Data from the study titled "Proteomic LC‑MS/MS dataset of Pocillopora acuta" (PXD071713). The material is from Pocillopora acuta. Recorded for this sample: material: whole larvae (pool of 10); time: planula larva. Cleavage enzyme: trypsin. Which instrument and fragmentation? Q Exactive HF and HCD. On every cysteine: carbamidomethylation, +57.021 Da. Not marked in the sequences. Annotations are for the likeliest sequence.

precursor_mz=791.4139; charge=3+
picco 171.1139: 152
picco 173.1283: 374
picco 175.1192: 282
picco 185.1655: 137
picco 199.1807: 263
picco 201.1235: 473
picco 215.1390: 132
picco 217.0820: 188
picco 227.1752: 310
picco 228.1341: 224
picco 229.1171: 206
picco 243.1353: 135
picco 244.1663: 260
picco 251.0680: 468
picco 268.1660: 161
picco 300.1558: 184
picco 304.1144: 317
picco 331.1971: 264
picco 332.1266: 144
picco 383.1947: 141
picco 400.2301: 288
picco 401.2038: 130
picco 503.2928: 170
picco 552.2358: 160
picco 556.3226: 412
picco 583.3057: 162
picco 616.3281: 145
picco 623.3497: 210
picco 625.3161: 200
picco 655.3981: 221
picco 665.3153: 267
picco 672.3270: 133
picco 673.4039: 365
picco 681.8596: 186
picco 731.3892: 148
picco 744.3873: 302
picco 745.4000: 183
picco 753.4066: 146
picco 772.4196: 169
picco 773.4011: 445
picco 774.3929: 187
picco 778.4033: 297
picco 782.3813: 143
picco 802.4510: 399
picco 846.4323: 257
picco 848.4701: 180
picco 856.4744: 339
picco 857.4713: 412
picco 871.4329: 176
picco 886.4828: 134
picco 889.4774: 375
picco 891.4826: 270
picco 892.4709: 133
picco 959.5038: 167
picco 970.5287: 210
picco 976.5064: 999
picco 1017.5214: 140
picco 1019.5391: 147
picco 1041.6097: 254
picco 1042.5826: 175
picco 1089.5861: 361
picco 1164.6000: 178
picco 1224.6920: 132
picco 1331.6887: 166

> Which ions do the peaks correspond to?
173.1283 a2, 175.1192 y1, 201.1235 b2, 244.1663 a3, 268.1660 int(LPG), 300.1558 int(EGL), 304.1144 int(SSE), 383.1947 b4-H2O, 401.2038 b4, 503.2928 y4, 623.3497 int(PGILNQ), 655.3981 y6-H2O, 673.4039 y6, 802.4510 y7, 856.4744 y16++, 889.4774 y8, 976.5064 y9, 1089.5861 y10, 1331.6887 y12

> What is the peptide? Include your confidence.
- SIAEM(ox)LPGILNQLSSEGLTNLR - 90%
Apparently also in the isolation window: SEVEQVQAVIDGVQLLIEM(ox)EK (3+, m/z 791.75): 217.0820 b2, 552.2358 y4, 665.3153 y5, 778.4033 y6, 891.4826 y7, 1019.5391 y8